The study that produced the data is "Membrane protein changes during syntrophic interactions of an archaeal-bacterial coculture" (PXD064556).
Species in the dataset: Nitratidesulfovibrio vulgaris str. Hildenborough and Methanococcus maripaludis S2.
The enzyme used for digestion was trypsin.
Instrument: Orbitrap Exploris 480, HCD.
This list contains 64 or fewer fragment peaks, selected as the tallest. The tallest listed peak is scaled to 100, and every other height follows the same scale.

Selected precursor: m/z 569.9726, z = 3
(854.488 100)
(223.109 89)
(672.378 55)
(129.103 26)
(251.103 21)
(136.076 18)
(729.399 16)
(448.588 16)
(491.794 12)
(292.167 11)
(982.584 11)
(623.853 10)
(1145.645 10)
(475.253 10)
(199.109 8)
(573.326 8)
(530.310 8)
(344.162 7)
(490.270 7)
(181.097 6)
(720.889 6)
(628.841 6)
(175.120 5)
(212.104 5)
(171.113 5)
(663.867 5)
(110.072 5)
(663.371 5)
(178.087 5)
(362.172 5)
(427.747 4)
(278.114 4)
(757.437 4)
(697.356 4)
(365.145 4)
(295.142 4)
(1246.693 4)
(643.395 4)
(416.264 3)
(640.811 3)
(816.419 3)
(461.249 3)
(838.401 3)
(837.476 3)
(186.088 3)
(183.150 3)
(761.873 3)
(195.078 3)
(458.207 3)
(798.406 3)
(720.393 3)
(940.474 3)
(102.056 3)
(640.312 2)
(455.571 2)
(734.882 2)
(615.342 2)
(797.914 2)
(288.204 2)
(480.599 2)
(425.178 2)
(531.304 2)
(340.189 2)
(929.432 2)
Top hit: SYNPTYKPNLNQIR 90%
Modifications: none
Theoretical neutral mass: 1706.8740 Da
Share of listed intensity explained: 80%
Backbone bonds with an ion: 12 of 13
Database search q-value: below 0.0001
Measured neutral mass: 1706.896 Da
Peak labels: 136.076 [Y immonium], 171.113 [int PT-CO], 175.120 [y1], 181.097 [int PT-H2O], 199.109 [int PT], 212.104 [int NP], 223.109 [a2], 251.103 [b2], 278.114 [int YN], 288.204 [y2], 292.167 [int YK], 344.162 [int PTY-H2O], 362.172 [int PTY], 365.145 [b3], 416.264 [y3], 427.747 [y7++], 448.588 [y11+++], 490.270 [int PTYK], 491.794 [y8++], 530.310 [y4], 573.326 [y9++], 615.342 [y10-NH3++], 623.853 [y10++], 643.395 [y5], 663.371 [y11-H2O++], 663.867 [y11-NH3++], 672.378 [y11++], 720.393 [y12-H2O++], 720.889 [y12-NH3++], 729.399 [y12++], 757.437 [y6], 854.488 [y7], 982.584 [y8], 1145.645 [y9], 1246.693 [y10]